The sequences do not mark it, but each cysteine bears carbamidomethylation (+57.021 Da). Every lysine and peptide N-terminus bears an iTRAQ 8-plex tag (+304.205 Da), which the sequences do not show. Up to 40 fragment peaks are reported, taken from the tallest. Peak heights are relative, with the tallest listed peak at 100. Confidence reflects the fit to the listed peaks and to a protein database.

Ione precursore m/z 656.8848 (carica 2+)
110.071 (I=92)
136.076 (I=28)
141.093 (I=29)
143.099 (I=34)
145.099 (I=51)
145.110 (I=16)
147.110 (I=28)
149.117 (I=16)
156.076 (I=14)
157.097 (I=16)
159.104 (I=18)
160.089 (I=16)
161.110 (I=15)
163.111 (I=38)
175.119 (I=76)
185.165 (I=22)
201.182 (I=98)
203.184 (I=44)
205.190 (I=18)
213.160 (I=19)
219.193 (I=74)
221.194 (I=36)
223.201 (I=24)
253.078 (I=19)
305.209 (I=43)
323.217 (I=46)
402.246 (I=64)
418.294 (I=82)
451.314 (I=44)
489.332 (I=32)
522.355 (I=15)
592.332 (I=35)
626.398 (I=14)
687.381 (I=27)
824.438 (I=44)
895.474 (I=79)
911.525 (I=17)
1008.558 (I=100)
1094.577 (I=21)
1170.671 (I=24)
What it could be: {"LAHAVDQVR": "99%"}
Modified residues: only the fixed ones; Theoretical neutral mass: 1311.7566 Da; Cleavages seen: 5 of 8; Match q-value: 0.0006; Protein: Uncharacterized protein (C7M84_001778, A0A423TSV4); Position in protein: 44-52; Taxon: Penaeus vannamei; Observed mass: 1311.755 Da; Order not fixed by the main ion series: A4-D6, Q7-V8
Interpreted peaks: 110.071 = imm. H; 175.119 = y1; 402.246 = y3; 418.294 = b1; 489.332 = b2; 626.398 = b3; 687.381 = y6; 824.438 = y7; 895.474 = y8; 911.525 = b6

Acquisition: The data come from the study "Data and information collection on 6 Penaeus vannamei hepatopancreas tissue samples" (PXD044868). Sample: Penaeus vannamei. Proteins were proteolysed with trypsin. Analysis was carried out on Q Exactive HF.